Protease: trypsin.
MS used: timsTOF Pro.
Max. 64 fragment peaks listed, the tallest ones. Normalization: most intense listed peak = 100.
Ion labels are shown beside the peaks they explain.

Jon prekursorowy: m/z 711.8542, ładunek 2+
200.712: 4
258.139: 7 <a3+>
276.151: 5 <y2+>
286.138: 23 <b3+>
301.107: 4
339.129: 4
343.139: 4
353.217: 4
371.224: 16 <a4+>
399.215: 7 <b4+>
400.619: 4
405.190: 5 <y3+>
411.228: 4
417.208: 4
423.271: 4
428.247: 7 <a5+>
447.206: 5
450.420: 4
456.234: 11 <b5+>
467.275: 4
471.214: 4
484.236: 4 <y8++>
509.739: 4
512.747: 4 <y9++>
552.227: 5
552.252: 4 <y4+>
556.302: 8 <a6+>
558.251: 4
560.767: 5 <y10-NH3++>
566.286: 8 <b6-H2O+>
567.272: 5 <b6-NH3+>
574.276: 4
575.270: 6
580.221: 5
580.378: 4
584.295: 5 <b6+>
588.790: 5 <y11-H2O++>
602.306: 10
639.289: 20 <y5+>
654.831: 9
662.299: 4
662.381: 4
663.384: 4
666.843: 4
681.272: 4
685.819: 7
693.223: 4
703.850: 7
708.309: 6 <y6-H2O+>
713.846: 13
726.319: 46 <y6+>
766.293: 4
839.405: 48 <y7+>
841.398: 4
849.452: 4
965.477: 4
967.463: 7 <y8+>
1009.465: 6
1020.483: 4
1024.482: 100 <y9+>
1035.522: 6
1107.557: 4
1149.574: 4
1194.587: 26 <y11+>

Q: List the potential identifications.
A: N[+0.9840]LGIGQISSFEEK - 0.98

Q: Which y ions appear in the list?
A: y2, y3, y4, y5, y6, y7, y8, y9 and y11.

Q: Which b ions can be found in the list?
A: b3, b4, b5 and b6.

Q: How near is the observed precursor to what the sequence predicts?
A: Theory gives m/z 711.8592; the error is then -7.0 ppm.

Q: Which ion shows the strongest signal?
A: The annotation at m/z 1024.482 is y9+, which stands for the last 9 residues (GQISSFEEK), charge 1+.